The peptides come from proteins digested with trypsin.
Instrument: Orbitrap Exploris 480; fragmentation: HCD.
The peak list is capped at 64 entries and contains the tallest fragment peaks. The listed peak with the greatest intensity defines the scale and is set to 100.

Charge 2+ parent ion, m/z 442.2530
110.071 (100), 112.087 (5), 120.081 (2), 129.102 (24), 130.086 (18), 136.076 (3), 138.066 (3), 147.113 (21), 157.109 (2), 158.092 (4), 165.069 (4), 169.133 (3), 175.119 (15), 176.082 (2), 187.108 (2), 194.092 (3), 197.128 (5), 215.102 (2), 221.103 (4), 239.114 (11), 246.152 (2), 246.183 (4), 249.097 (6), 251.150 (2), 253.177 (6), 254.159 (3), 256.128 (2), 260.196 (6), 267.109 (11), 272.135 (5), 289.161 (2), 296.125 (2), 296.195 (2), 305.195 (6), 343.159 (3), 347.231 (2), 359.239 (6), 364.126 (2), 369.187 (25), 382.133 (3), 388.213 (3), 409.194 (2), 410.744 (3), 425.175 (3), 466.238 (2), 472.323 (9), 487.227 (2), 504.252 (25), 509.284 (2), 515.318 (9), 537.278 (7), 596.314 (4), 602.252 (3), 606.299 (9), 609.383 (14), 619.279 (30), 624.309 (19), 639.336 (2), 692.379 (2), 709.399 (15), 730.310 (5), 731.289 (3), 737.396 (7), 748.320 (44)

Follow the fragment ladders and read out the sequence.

The neutral mass calculated from the precursor m/z 442.2530 and charge 2+ is 882.491 Da.

y series, read from the C-terminus, beginning at water plus a proton (19.018):
y1 147.113: +128.095 = K
y2 260.196: +113.083 = L/I
y3 347.231: +87.035 = S
y5 515.318: +168.087 = a gap that fits A + P (order open)
Subtract the last y ion from the whole peptide (MH+): 368.18 = unidentified residues

b series, read from the N-terminus, beginning at a proton (1.007):
b2 254.159: +253.152 = a gap that fits P + R (order open)
b3 369.187: +115.028 = D
b4 466.238: +97.051 = P
b5 537.278: +71.040 = A
b6 624.309: +87.031 = S
b7 737.396: +113.087 = L/I
Spacing between the final b ion and MH+ minus water: 128.09 = K

These steps get as far as [253.152 Da]DPASLK, leaving the gaps open. I and L are not distinguished.

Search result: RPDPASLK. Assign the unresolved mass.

The gap of 253.152 is RP, calculated 253.154.
Its calculated mass is 882.492 Da, and the precursor gives 882.491.

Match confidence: 99%
Annotated peaks:
ion	m/z
imm. R-17	112.087
y1-18	129.102
y1-17	130.086
y1	147.113
b2	254.159
PAS internal	256.128
y2	260.196
y3	347.231
b3	369.187
b4	466.238
a5	509.284
y5	515.318
b5	537.278
a6	596.314
b6-18	606.299
b6	624.309
a7	709.399
b7	737.396